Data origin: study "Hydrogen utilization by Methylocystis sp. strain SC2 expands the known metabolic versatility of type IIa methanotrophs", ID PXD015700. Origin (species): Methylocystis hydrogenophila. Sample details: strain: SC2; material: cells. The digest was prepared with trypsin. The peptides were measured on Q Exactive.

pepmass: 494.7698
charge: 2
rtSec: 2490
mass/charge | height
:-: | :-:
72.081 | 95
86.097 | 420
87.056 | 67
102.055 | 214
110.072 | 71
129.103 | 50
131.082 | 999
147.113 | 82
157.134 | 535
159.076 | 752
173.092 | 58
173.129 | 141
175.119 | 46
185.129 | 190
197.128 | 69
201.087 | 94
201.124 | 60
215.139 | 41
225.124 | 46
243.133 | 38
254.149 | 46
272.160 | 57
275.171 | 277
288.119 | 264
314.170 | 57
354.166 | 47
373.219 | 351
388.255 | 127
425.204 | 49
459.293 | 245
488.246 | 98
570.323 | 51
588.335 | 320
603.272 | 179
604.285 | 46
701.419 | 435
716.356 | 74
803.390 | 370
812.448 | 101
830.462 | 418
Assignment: SAELEALGAK (99%)
Formula: C42H73N11O16
Calculated monoisotopic mass: 987.5237 Da
Intensity explained: 76%
Bond coverage: 7 of 9
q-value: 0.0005
Neutral mass: 987.525 Da
Marked peaks:
mz,ion
86.097,imm(L/I)
102.055,imm(E)
129.103,y1-H2O
131.082,a2
147.113,y1
157.134,internal-AL-CO
159.076,b2
173.092,internal-AE-CO
185.129,internal-AL
201.087,internal-AE
201.124,y2-NH3
215.139,internal-EL-CO
225.124,internal-EL-H2O
243.133,internal-EL
275.171,y3
288.119,b3
314.170,internal-AEL
388.255,y4
459.293,y5
570.323,y6-H2O
588.335,y6
701.419,y7
812.448,y8-H2O
830.462,y8